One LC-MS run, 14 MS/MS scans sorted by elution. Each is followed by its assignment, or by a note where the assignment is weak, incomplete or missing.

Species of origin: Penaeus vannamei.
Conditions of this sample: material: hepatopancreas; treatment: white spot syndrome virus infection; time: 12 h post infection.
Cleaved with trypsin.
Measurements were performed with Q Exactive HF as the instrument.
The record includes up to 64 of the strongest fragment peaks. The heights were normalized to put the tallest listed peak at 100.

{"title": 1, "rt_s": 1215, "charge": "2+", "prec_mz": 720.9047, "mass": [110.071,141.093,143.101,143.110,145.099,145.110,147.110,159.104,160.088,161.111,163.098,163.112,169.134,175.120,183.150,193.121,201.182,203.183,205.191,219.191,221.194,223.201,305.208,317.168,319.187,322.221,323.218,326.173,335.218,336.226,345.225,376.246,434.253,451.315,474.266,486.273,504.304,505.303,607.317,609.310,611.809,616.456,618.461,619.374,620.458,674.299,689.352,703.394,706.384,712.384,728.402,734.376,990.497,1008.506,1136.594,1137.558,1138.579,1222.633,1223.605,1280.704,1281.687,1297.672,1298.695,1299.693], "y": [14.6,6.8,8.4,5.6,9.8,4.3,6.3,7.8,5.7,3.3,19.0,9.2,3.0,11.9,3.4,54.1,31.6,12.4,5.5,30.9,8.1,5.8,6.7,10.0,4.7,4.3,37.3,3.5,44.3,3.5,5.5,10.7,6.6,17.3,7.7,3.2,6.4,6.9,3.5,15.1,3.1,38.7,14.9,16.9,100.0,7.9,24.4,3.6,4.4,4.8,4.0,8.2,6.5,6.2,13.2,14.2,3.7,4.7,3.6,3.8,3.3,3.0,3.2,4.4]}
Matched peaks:
* 451.315 = y1 +K[iTRAQ8plex]
* 376.246 = b1 +[iTRAQ8plex]-A
* 504.304 = b2 +Q
* 728.402 = b4 +SH
* 990.497 = b6 +FD
* 712.384 = p-NH3(2+)
* 110.071 = imm H
* 305.208 = whole tag
Assignment: [iTRAQ8plex]-AQSHFDK[iTRAQ8plex]
Confidence: good, 90%
Runners-up: nothing close
Modified residues: an iTRAQ 8-plex tag on the N-terminus and an iTRAQ 8-plex tag on K7; Molecular formula: C50[13C]14H101N17[15N]2O18; Calculated monoisotopic mass: 1439.7982 Da; Backbone bonds with an ion: 4 of 6; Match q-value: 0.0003

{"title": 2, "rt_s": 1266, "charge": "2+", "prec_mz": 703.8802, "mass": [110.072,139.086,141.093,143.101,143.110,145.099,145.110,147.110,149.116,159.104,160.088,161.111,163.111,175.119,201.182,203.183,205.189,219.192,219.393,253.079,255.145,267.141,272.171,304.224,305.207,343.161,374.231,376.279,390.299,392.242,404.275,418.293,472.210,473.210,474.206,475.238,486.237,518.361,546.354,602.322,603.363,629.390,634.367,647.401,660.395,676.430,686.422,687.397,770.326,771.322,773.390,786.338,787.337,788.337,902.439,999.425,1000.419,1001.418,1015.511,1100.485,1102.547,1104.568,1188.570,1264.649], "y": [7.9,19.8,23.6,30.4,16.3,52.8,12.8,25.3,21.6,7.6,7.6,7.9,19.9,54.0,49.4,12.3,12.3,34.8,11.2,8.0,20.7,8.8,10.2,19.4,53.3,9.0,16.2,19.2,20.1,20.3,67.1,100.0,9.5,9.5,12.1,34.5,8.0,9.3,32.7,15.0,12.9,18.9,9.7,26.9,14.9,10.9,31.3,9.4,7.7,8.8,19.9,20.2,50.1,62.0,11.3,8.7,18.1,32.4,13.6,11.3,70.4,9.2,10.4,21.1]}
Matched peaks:
* 175.119 = y1 +R
* 272.171 = y2 +P
* 602.322 = y6
* 773.390 = y8 +GN
* 902.439 = y9 +E
* 1015.511 = y10 +L
* 392.242 = b1 +[iTRAQ8plex]-S
* 634.367 = b3 +LE
* 255.145 = y2-NH3
Assignment: [iTRAQ8plex]-SLEGNATASPR
Confidence: good, 90%
Runners-up: nothing close
Modified residues: an iTRAQ 8-plex tag on the N-terminus; Molecular formula: C51[13C]7H99N18[15N]O21; Calculated monoisotopic mass: 1405.7468 Da; Backbone bonds with an ion: 6 of 10; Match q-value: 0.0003

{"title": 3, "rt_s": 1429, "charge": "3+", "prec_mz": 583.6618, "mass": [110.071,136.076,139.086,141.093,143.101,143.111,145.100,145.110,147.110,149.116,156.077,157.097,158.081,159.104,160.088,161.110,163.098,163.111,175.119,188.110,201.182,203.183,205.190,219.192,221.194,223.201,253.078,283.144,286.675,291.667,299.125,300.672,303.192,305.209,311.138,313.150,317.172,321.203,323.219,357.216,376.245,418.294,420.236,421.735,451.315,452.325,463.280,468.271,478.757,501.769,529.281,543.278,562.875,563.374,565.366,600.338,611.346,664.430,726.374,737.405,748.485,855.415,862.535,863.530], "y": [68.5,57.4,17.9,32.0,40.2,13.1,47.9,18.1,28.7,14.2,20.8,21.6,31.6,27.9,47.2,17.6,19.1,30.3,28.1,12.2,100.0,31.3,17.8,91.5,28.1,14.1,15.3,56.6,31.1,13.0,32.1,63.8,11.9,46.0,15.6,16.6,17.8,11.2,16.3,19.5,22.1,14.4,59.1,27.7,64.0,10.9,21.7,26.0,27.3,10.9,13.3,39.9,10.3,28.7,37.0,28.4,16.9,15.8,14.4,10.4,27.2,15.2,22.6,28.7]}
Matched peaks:
* 451.315 = y1 +K[iTRAQ8plex]
* 664.430 = y3 +VN
* 376.245 = b1 +[iTRAQ8plex]-A
* 463.280 = b2 +S
* 600.338 = b3 +H
* 300.672 = b3(2+)
* 357.216 = b4(2+) +L
* 421.735 = b5(2+) +E
* 478.757 = b6(2+) +N
* 543.278 = b7(2+) +E
* 291.667 = b3-H2O(2+)
* 110.071 = imm H
* 305.209 = whole tag
Assignment: [iTRAQ8plex]-ASHLENEVNK[iTRAQ8plex]
Confidence: firm, 99%
Runners-up: nothing close
Modified residues: an iTRAQ 8-plex tag on the N-terminus and an iTRAQ 8-plex tag on K10; Molecular formula: C61[13C]14H125N21[15N]2O24; Calculated monoisotopic mass: 1747.9678 Da; Backbone bonds with an ion: 8 of 9; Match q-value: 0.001

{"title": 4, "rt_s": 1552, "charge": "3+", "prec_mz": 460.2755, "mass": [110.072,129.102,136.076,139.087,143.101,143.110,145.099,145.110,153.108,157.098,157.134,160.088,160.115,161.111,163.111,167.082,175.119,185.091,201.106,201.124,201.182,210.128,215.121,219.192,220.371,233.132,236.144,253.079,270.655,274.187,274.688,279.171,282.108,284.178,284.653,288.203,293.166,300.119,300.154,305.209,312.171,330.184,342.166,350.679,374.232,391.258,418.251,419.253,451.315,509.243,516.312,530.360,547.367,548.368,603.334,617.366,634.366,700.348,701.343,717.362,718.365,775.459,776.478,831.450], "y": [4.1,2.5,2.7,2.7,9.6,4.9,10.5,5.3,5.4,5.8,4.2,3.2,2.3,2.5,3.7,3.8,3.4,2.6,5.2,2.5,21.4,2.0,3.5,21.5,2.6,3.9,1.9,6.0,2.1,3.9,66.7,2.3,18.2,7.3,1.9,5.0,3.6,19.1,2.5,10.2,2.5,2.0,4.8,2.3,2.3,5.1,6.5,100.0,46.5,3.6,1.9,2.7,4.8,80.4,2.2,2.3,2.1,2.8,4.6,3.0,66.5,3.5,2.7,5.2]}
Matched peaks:
* 451.315 = y1 +K[iTRAQ8plex]
* 548.368 = y2 +P
* 274.688 = y2(2+)
* 776.478 = y4 +DL
* 419.253 = b1 +[iTRAQ8plex]-N
* 516.312 = b2 +P
* 603.334 = b3 +S
* 718.365 = b4 +D
* 831.450 = b5 +L
* 530.360 = y2-H2O
* 700.348 = b4-H2O
* 701.343 = b4-NH3
* 391.258 = a1
* 157.098 = internal-PS-CO
* 167.082 = internal-PS-H2O
* 185.091 = internal-PS
* 282.108 = internal-PSD-H2O
* 300.119 = internal-PSD
* 305.209 = whole tag
Assignment: [iTRAQ8plex]-NPSDLPK[iTRAQ8plex]
Confidence: firm, 98%
Runners-up: nothing close
Modified residues: an iTRAQ 8-plex tag on the N-terminus and an iTRAQ 8-plex tag on K7; Molecular formula: C47[13C]14H103N15[15N]2O18; Calculated monoisotopic mass: 1377.8077 Da; Backbone bonds with an ion: 6 of 6; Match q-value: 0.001

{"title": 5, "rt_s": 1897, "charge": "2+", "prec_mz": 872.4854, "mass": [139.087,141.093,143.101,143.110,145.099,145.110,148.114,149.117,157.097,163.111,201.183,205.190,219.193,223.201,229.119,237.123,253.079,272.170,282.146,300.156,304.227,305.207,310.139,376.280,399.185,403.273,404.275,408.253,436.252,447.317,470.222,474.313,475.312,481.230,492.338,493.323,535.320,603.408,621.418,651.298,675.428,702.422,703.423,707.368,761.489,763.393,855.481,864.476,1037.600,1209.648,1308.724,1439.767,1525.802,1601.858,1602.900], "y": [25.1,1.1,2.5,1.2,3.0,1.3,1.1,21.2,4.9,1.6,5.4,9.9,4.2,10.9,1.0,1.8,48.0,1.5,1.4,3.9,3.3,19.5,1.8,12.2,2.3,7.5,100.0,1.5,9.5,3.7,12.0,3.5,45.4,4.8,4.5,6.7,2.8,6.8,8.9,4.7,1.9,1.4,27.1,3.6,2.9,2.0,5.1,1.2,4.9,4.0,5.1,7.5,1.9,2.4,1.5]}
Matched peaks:
* 272.170 = y2 +PR
* 761.489 = y4 +GK[iTRAQ8plex]
* 1037.600 = y6 +FE
* 1209.648 = y8 +GD
* 1308.724 = y9 +V
* 436.252 = b1 +[iTRAQ8plex]-M
* 535.320 = b2 +V
* 707.368 = b4 +GD
* 408.253 = a1
Assignment: [iTRAQ8plex]-MVGDFEGK[iTRAQ8plex]PR
Confidence: good, 90%
Runners-up: nothing close
Modified residues: an iTRAQ 8-plex tag on the N-terminus and an iTRAQ 8-plex tag on K8; Molecular formula: C63[13C]14H126N20[15N]2O21S; Calculated monoisotopic mass: 1742.9599 Da; Backbone bonds with an ion: 5 of 9; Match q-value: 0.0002

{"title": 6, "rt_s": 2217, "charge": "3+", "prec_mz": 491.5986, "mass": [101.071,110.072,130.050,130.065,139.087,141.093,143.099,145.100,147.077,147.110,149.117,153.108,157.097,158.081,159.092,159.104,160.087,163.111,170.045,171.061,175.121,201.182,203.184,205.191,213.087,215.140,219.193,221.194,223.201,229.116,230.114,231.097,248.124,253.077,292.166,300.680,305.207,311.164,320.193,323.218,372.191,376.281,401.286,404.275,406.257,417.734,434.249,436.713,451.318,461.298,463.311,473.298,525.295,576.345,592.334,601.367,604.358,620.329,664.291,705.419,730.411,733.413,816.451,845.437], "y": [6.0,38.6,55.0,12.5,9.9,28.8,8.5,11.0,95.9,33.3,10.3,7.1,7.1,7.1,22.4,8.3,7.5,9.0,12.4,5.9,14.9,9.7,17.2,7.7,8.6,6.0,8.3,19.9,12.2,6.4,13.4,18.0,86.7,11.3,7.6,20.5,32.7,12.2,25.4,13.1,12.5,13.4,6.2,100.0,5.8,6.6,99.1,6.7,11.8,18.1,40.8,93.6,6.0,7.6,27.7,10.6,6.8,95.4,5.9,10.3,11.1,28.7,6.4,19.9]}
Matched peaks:
* 175.121 = y1 +R
* 401.286 = y3 +LL
* 601.367 = y5 +AE
* 730.411 = y6 +E
* 845.437 = y7 +D
* 372.191 = b3(2+) +[iTRAQ8plex]-WHD
* 436.713 = b4(2+) +E
* 110.072 = imm H
* 159.092 = imm W
Assignment: [iTRAQ8plex]-WHDEAELLR
Confidence: good, 90%
Runners-up: nothing close
Modified residues: an iTRAQ 8-plex tag on the N-terminus; Molecular formula: C59[13C]7H101N18[15N]O19; Calculated monoisotopic mass: 1471.7726 Da; Backbone bonds with an ion: 5 of 8; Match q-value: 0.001

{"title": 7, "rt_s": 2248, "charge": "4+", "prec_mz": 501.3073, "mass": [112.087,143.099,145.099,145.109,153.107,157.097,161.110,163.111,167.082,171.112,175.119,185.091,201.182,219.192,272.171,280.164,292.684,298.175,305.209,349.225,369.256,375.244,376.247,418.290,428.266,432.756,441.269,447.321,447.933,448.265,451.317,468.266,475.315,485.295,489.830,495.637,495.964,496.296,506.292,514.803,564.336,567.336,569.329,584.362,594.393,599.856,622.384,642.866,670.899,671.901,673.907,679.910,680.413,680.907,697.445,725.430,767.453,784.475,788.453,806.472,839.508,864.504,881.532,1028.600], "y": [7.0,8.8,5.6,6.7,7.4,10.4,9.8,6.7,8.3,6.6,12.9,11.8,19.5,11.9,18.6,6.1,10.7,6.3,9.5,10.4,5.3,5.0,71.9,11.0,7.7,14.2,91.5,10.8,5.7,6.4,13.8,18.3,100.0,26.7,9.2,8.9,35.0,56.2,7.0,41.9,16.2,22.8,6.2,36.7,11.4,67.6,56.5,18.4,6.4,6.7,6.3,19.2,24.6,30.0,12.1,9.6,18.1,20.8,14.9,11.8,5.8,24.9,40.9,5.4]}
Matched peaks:
* 451.317 = y1 +K[iTRAQ8plex]
* 369.256 = b1(2+) +[iTRAQ8plex]-K[iTRAQ8plex]
* 489.830 = b3(2+) +LQ
* 767.453 = b8-H2O(2+)
Assignment: [iTRAQ8plex]-K[iTRAQ8plex]LQMAEELK[iTRAQ8plex]
Confidence: tentative, 45%
Runners-up: nothing close

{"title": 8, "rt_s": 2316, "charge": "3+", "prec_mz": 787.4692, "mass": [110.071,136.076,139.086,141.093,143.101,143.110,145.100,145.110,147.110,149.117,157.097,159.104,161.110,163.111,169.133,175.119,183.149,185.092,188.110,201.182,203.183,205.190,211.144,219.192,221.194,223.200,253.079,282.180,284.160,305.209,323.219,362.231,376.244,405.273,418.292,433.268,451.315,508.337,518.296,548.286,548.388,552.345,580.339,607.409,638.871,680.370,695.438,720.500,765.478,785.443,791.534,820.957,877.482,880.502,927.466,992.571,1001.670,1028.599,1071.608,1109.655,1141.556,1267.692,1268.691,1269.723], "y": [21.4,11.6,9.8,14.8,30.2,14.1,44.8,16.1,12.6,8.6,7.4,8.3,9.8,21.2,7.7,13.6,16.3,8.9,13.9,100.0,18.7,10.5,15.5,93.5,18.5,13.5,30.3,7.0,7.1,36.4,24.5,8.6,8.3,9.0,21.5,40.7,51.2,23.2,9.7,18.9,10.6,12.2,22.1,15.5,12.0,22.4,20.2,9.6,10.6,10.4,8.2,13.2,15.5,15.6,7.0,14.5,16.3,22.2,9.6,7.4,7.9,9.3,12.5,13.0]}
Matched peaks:
* 451.315 = y1 +K[iTRAQ8plex]
* 508.337 = y2 +G
* 607.409 = y3 +V
* 720.500 = y4 +I
* 791.534 = y5 +A
* 1001.670 = y7 +PL
* 362.231 = b1 +[iTRAQ8plex]-G
* 433.268 = b2 +A
* 680.370 = b7(2+)
* 785.443 = b9(2+) +PL
* 820.957 = b10(2+) +A
* 405.273 = a2
* 282.180 = internal-PLA
* 136.076 = imm Y
Assignment: [iTRAQ8plex]-GADYSEK[iTRAQ8plex]PLAIVGK[iTRAQ8plex]
Confidence: firm, 99%
Runners-up: nothing close
Modified residues: an iTRAQ 8-plex tag on the N-terminus, an iTRAQ 8-plex tag on K7 and an iTRAQ 8-plex tag on K14; Molecular formula: C86[13C]21H178N25[15N]3O30; Calculated monoisotopic mass: 2359.3879 Da; Backbone bonds with an ion: 8 of 13; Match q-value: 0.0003

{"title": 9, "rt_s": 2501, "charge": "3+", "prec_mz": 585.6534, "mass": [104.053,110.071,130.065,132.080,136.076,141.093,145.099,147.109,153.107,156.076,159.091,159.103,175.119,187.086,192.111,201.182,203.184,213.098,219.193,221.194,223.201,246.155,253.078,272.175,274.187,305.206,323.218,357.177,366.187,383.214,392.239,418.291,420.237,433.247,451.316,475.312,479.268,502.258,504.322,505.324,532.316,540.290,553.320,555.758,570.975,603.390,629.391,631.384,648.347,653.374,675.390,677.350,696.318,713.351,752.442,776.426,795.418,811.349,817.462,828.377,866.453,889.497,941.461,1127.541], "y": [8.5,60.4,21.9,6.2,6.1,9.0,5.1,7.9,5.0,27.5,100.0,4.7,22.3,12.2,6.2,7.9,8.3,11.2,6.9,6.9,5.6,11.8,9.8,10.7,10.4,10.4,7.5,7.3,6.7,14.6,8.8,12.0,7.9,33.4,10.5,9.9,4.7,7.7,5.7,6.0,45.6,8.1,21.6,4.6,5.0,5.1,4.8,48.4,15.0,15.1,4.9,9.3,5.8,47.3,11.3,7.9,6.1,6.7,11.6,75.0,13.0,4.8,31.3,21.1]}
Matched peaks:
* 175.119 = y1 +R
* 274.187 = y2 +V
* 540.290 = y4 +HE
* 653.374 = y5 +I
* 752.442 = y6 +V
* 889.497 = y7 +H
* 420.237 = b1 +[iTRAQ8plex]-D
* 648.347 = b3 +ID
* 795.418 = b4 +F
* 866.453 = b5 +A
* 502.258 = b6(2+) +H
* 392.239 = a1
* 505.324 = a2
* 110.071 = imm H
Assignment: [iTRAQ8plex]-DIDFAHVIHEVR
Confidence: firm, 99%
Runners-up: nothing close
Modified residues: an iTRAQ 8-plex tag on the N-terminus; Molecular formula: C72[13C]7H123N22[15N]O22; Calculated monoisotopic mass: 1753.9418 Da; Backbone bonds with an ion: 9 of 11; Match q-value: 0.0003

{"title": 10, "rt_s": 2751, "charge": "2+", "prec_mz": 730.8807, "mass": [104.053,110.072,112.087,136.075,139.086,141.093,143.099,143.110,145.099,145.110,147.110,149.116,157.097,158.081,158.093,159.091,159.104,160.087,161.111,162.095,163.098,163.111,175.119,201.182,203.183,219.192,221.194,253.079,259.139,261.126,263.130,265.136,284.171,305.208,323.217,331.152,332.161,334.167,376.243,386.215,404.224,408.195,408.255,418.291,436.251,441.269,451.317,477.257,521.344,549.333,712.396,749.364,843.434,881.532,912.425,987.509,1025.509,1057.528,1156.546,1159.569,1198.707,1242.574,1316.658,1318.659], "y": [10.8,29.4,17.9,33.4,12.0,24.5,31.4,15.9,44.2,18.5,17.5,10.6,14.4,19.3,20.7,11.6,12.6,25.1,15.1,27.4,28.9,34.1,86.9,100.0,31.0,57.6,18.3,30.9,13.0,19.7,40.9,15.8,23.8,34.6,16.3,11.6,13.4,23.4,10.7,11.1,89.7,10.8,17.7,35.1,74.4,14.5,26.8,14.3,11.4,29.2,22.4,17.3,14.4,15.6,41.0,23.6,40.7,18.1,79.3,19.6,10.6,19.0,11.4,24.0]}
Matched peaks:
* 175.119 = y1 +R
* 404.224 = y3 +QT
* 749.364 = y6 +MVD
* 912.425 = y7 +Y
* 1025.509 = y8 +L
* 436.251 = b1 +[iTRAQ8plex]-M
* 549.333 = b2 +L
* 712.396 = b3 +Y
* 843.434 = b4 +M
* 1057.528 = b6 +VD
* 158.093 = y1-NH3
* 259.139 = y2-NH3
* 386.215 = y3-H2O
* 408.255 = a1
* 521.344 = a2
* 408.195 = internal-LYM
* 104.053 = imm M
* 112.087 = imm R-NH3
* 136.075 = imm Y
Assignment: [iTRAQ8plex]-MLYMVDQTR
Confidence: firm, 99%
Runners-up: nothing close
Modified residues: an iTRAQ 8-plex tag on the N-terminus; Molecular formula: C56[13C]7H105N16[15N]O18S2; Calculated monoisotopic mass: 1459.7470 Da; Backbone bonds with an ion: 6 of 8; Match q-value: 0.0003

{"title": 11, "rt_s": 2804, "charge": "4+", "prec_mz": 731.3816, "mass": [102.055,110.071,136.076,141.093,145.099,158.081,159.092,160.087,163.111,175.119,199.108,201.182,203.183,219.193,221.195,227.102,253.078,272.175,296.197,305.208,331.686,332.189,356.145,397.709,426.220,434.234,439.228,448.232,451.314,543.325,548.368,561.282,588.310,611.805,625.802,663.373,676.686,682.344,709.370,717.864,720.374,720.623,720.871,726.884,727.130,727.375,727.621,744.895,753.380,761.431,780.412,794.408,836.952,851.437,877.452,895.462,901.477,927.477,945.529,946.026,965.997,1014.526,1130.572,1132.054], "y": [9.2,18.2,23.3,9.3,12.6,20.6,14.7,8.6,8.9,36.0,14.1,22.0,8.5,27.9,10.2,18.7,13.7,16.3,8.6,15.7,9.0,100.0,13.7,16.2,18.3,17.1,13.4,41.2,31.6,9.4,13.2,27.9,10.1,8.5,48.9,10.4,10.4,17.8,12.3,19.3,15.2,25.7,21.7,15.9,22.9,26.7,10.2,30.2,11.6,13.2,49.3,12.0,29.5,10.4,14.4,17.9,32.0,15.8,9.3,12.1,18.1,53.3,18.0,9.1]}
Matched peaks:
* 175.119 = y1 +R
* 543.325 = y5
* 761.431 = y7 +FA
* 588.310 = y10(2+) +REE
* 709.370 = y12(2+) +LE
* 744.895 = y13(2+) +A
* 780.412 = y14(2+) +A
* 836.952 = y15(2+) +L
* 901.477 = y16(2+) +E
* 965.997 = y17(2+) +E
* 1014.526 = y18(2+) +P
* 676.686 = y18(3+)
* 1130.572 = y20(2+) +MT
* 663.373 = b3 +[iTRAQ8plex]-RSD
* 332.189 = b3(2+)
* 794.408 = b4 +M
* 397.709 = b4(2+)
* 895.462 = b5 +T
* 448.232 = b5(2+)
* 561.282 = b7(2+) +PE
* 625.802 = b8(2+) +E
* 682.344 = b9(2+) +L
* 717.864 = b10(2+) +A
* 753.380 = b11(2+) +A
* 877.452 = b5-H2O
* 439.228 = b5-H2O(2+)
* 726.884 = p-H2O(4+)
* 727.130 = p-NH3(4+)
* 199.108 = internal-TP
* 227.102 = internal-PE
* 356.145 = internal-PEE
* 102.055 = imm E
* 727.375 = p-NH3(4+) 13C
* 727.621 = p-NH3(4+) 13C2
Assignment: [iTRAQ8plex]-RSDMTPEELAALEREEFATGPLR
Confidence: firm, 99%
Runners-up: nothing close
Modified residues: an iTRAQ 8-plex tag on the N-terminus; Molecular formula: C118[13C]7H204N35[15N]O42S; Calculated monoisotopic mass: 2921.4860 Da; Backbone bonds with an ion: 13 of 22; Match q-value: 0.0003

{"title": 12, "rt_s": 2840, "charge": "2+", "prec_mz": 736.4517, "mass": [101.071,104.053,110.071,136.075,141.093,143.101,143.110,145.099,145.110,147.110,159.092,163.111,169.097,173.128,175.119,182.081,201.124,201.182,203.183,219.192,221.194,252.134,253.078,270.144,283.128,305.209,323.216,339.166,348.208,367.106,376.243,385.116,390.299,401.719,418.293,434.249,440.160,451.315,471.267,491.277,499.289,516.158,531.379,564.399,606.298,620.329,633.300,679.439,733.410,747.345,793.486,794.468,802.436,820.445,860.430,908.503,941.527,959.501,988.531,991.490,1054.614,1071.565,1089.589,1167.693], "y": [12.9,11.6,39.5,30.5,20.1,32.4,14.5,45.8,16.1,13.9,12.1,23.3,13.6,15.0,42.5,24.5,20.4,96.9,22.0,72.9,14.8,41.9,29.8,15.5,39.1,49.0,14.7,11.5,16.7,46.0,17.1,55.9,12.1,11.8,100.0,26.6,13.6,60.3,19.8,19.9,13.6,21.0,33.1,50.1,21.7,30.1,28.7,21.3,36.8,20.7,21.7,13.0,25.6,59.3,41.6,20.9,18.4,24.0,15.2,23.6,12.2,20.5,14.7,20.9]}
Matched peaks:
* 451.315 = y1 +K[iTRAQ8plex]
* 564.399 = y2 +I
* 679.439 = y3 +D
* 941.527 = y5 +DF
* 471.267 = y5(2+)
* 1054.614 = y6 +L
* 418.293 = b1 +[iTRAQ8plex]-L
* 531.379 = b2 +L
* 793.486 = b4 +DF
* 908.503 = b5 +D
* 390.299 = a1
Assignment: [iTRAQ8plex]-LLDFDIK[iTRAQ8plex]
Confidence: good, 85%
Runners-up: nothing close
Modified residues: an iTRAQ 8-plex tag on the N-terminus and an iTRAQ 8-plex tag on K7; Molecular formula: C55[13C]14H114N14[15N]2O18; Calculated monoisotopic mass: 1470.8907 Da; Backbone bonds with an ion: 5 of 6; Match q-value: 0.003

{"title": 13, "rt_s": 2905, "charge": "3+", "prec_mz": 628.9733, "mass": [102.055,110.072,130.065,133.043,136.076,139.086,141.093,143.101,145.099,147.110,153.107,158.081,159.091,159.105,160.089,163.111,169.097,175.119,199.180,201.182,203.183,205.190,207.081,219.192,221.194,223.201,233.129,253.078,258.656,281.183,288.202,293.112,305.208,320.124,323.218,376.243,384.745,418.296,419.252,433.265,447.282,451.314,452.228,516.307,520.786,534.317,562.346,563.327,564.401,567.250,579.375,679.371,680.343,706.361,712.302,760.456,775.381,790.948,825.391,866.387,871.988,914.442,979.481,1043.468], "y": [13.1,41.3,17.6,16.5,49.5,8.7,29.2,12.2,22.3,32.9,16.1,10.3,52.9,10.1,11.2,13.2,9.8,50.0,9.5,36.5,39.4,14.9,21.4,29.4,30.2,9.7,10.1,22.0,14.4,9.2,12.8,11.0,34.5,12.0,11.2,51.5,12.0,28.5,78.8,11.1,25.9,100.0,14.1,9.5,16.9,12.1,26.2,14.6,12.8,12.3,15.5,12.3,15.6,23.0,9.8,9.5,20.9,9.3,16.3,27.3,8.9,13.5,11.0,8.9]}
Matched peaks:
* 175.119 = y1 +R
* 452.228 = y3 +NY
* 567.250 = y4 +D
* 680.343 = y5 +L
* 914.442 = y7 +SF
* 1043.468 = y8 +E
* 419.252 = b1 +[iTRAQ8plex]-N
* 516.307 = b2 +P
* 679.371 = b3 +Y
* 102.055 = imm E
* 136.076 = imm Y
Assignment: [iTRAQ8plex]-NPYYESFLDNYR
Confidence: firm, 99%
Runners-up: nothing close
Modified residues: an iTRAQ 8-plex tag on the N-terminus; Molecular formula: C80[13C]7H121N20[15N]O26; Calculated monoisotopic mass: 1883.8997 Da; Backbone bonds with an ion: 9 of 11; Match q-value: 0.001

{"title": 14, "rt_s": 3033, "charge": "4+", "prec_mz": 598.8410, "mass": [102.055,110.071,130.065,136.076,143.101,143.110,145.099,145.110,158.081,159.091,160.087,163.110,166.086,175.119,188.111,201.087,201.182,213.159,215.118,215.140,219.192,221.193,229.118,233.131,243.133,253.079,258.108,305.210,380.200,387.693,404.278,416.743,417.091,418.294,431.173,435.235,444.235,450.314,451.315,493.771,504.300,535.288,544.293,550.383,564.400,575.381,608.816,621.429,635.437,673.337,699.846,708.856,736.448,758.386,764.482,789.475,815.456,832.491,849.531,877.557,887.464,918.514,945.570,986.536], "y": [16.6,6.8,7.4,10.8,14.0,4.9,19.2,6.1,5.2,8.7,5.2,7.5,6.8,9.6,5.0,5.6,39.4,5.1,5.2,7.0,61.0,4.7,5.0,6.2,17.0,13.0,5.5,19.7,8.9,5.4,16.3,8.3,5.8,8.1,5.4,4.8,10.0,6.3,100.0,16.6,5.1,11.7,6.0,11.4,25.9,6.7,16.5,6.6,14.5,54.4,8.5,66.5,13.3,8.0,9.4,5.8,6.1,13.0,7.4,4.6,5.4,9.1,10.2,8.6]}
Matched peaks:
* 451.315 = y1 +K[iTRAQ8plex]
* 564.400 = y2 +L
* 635.437 = y3 +A
* 764.482 = y4 +E
* 877.557 = y5 +L
* 673.337 = b3 +[iTRAQ8plex]-AC[Carbamidomethyl]H
* 387.693 = b4(2+) +T
* 887.464 = b5 +L
* 444.235 = b5(2+)
* 986.536 = b6 +V
* 493.771 = b6(2+)
* 544.293 = b7(2+) +T
* 608.816 = b8(2+) +E
* 708.856 = b10(2+) +EA
* 758.386 = b11(2+) +V
* 435.235 = b5-H2O(2+)
* 535.288 = b7-H2O(2+)
* 699.846 = b10-H2O(2+)
* 201.087 = internal-EA
* 213.159 = internal-LV
* 243.133 = internal-LE
* 431.173 = internal-TEEA
* 102.055 = imm E
* 110.071 = imm H
* 305.210 = whole tag
Assignment: [iTRAQ8plex]-AC[Carbamidomethyl]HTLVTEEAVLEALK[iTRAQ8plex]
Confidence: firm, 99%
Runners-up: nothing close
Modified residues: an iTRAQ 8-plex tag on the N-terminus, carbamidomethylation on C2 and an iTRAQ 8-plex tag on K16; Molecular formula: C91[13C]14H178N26[15N]2O32S; Calculated monoisotopic mass: 2391.3293 Da; Backbone bonds with an ion: 12 of 15; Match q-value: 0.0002